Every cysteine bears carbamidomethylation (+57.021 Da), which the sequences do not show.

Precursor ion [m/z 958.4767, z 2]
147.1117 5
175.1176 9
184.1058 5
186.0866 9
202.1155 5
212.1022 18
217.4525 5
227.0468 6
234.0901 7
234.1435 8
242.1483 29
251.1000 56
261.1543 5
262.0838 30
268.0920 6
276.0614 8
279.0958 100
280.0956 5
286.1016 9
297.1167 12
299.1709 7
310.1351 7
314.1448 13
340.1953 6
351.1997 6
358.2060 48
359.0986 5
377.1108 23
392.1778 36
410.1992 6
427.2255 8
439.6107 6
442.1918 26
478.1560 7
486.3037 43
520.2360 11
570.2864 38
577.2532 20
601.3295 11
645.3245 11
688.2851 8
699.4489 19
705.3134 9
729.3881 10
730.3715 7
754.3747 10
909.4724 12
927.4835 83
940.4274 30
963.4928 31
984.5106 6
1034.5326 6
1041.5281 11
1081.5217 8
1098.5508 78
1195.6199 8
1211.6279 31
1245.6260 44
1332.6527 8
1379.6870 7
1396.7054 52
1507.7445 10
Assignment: DYLQGQIGNPTGADKPNK
How sure: 0.99
PTMs: none
Calculated monoisotopic mass: 1914.9436 Da
Matched intensity: 71%
Bonds covered: 14 of 17
Protein match: fructose-bisphosphate aldolase (Fba3, B7G4R3)
Precursor neutral mass: 1914.939 Da
Fragment assignments:
147.1117 5 y1
175.1176 9 unassigned
184.1058 5 int(NP-CO)
186.0866 9 int(QG)
202.1155 5 unassigned
212.1022 18 int(NP)
217.4525 5 unassigned
227.0468 6 unassigned
234.0901 7 unassigned
234.1435 8 unassigned
242.1483 29 int(LQ)
251.1000 56 a2
261.1543 5 y2
262.0838 30 unassigned
268.0920 6 unassigned
276.0614 8 unassigned
279.0958 100 b2
280.0956 5 unassigned
286.1016 9 unassigned
297.1167 12 unassigned
299.1709 7 int(LQG)
310.1351 7 unassigned
314.1448 13 int(QGQ)
340.1953 6 y3-H2O
351.1997 6 unassigned
358.2060 48 y3
359.0986 5 unassigned
377.1108 23 unassigned
392.1778 36 b3
410.1992 6 unassigned
427.2255 8 int(LQGQ)
439.6107 6 unassigned
442.1918 26 int(PTGAD)
478.1560 7 unassigned
486.3037 43 y4
520.2360 11 b4
570.2864 38 int(PTGADK)
577.2532 20 b5
601.3295 11 y5
645.3245 11 unassigned
688.2851 8 b6-NH3
699.4489 19 unassigned
705.3134 9 b6
729.3881 10 y7
730.3715 7 unassigned
754.3747 10 y15-NH3++
909.4724 12 y9-H2O
927.4835 83 y9
940.4274 30 unassigned
963.4928 31 unassigned
984.5106 6 unassigned
1034.5326 6 unassigned
1041.5281 11 y10
1081.5217 8 y11-NH3
1098.5508 78 y11
1195.6199 8 unassigned
1211.6279 31 y12
1245.6260 44 unassigned
1332.6527 8 unassigned
1379.6870 7 y14-NH3
1396.7054 52 y14
1507.7445 10 y15-NH3

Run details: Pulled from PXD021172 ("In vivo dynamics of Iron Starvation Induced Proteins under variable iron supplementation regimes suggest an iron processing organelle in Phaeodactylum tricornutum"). Species of origin: Phaeodactylum tricornutum. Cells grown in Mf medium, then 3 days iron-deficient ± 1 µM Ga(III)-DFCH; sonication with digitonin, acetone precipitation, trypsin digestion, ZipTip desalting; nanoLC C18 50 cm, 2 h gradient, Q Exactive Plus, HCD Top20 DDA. Sample conditions: material: cells. The peptides come from proteins digested with trypsin. Measurements were performed with Q Exactive Plus as the instrument.